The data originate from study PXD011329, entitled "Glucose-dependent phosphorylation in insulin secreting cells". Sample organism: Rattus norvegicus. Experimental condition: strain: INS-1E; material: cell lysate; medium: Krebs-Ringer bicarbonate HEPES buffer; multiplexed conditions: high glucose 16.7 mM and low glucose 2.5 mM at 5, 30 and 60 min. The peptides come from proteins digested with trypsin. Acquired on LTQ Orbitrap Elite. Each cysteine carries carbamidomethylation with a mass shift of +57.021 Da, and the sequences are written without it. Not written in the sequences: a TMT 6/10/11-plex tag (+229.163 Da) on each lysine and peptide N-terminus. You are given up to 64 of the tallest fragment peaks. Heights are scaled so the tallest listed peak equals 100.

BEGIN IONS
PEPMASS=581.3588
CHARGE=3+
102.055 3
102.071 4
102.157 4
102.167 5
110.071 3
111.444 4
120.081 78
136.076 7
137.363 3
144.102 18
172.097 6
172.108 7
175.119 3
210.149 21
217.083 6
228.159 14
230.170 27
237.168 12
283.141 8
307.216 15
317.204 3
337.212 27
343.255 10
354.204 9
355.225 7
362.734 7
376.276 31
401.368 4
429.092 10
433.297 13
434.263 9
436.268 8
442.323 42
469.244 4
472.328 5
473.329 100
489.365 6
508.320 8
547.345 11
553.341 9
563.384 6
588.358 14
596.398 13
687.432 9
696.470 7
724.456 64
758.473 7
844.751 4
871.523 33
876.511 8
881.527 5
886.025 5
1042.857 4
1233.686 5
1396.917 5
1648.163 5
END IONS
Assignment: IVPGQFLAVDPK
Posterior probability: 0.99
Mods: only the fixed ones; Molecular formula: C77[13C]8H138N16[15N]2O20; Error: +0.1 ppm; Cleavages seen: 9 of 11; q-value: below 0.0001; From protein: Splicing factor 3B subunit 3 (Sf3b3, E9PT66); Residues: 115-126; Species: Rattus norvegicus; Order not shown by the fragments: P3-G4, L7-A8
Interpreted peaks: 120.081: F immonium, 230.170: tag ion, 237.168: y2++, 283.141: PGQ internal, 343.255: b1, 376.276: y1, 442.323: b2, 473.329: y2, 588.358: y3, 596.398: b4, 687.432: y4, 724.456: b5, 871.523: b6